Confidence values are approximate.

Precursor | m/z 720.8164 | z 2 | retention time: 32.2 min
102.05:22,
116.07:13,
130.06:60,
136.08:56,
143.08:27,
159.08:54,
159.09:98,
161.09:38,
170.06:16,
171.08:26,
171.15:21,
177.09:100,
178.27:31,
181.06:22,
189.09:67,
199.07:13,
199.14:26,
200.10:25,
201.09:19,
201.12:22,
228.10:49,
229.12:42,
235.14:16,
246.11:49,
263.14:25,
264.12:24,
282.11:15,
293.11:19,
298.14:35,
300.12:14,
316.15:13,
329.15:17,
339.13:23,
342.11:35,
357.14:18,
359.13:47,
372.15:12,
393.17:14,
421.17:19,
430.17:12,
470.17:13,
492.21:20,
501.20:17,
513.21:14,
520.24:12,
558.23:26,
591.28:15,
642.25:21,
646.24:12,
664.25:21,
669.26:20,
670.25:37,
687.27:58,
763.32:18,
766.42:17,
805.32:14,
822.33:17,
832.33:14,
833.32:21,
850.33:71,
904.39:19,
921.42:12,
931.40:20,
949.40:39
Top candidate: WGDAGAEYVVESTG
Certainty: 99%
Competing matches: none found
Modified residues: none
Calculated monoisotopic mass: 1439.6205 Da
Share of listed intensity explained: 45%
Backbone bonds with an ion: 8 of 13
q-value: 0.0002
Source protein: Glyceraldehyde-3-phosphate dehydrogenase (GAPDH, P04406)
Location: 87-100
Species: Homo sapiens
Cleavage: one end was not made by the enzyme
Peak identities: 102.05 = immonium E; 136.08 = immonium Y; 159.08 = y2-H2O; 159.09 = immonium W; 177.09 = y2; 200.10 = int. AGA; 246.11 = y3-H2O; 264.12 = y3; 298.14 = int. VES-H2O; 316.15 = int. VES; 329.15 = int. AGAE; 359.13 = b3; 421.17 = int. GAEY; 430.17 = b4; 558.23 = b6; 669.26 = b7-H2O; 687.27 = b7; 832.33 = b8-H2O; 850.33 = b8; 931.40 = b9-H2O; 949.40 = b9

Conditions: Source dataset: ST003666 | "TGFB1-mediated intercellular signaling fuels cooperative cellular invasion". The sample analysed here came from Homo sapiens. Recorded for this sample: material: conditioned medium; strain: leader subpopulation. Peptides were generated by digestion with trypsin. MS/MS on Thermo Orbitrap Fusion Lumos Tribrid, fragmentation by HCD.